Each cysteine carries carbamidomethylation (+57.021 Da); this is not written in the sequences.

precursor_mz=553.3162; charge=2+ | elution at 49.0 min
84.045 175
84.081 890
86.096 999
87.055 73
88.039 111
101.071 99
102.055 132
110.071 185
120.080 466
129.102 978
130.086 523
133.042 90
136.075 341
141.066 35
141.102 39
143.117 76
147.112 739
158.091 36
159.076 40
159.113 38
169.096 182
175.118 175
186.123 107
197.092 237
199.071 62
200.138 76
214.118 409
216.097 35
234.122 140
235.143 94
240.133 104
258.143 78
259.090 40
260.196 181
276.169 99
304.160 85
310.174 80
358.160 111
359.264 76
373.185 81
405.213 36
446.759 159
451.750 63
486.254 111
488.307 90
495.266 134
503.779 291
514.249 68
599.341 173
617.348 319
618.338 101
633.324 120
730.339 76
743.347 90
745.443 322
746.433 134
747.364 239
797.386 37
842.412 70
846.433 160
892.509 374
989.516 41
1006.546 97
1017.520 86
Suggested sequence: VNFKEEVIK
Confidence: firm, 99%
Could also be: -
Modified residues: none
Calculated mass: 1104.6179 Da
Precursor mass error: -0.1 ppm
Intensity explained: 76%
Bonds covered: 8 of 8
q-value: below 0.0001
Organism: Mytilus edulis
Residues the ladder does not order: none
Assigned peaks:
mz,ion
147.11,y1
260.20,y2
359.26,y3
488.31,y4
617.35,y5
745.44,y6
892.51,y7
446.76,y7++
1006.55,y8
503.78,y8++
214.12,b2
747.36,b6
846.43,b7
129.10,y1-H2O
130.09,y1-NH3
599.34,y5-H2O
495.27,y8-NH3++
197.09,b2-NH3
730.34,b6-NH3
186.12,a2
240.13,internal KE-H2O
258.14,internal KE
259.09,internal EE
276.17,internal FK
358.16,internal EEV
405.21,internal FKE
486.25,internal KEEV
84.05,imm. E-H2O
84.08,imm. K-NH3
86.10,imm. L/I
87.06,imm. N
102.06,imm. E
120.08,imm. F

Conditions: The sample originates from Mytilus edulis. Experimental condition: material: digestive gland mitochondria; extract: phosphoprotein enrichment; treatment: hypoxia-reoxygenation (10 min anoxia, 15 min reoxygenation). Digest: trypsin. Spectra from Q Exactive.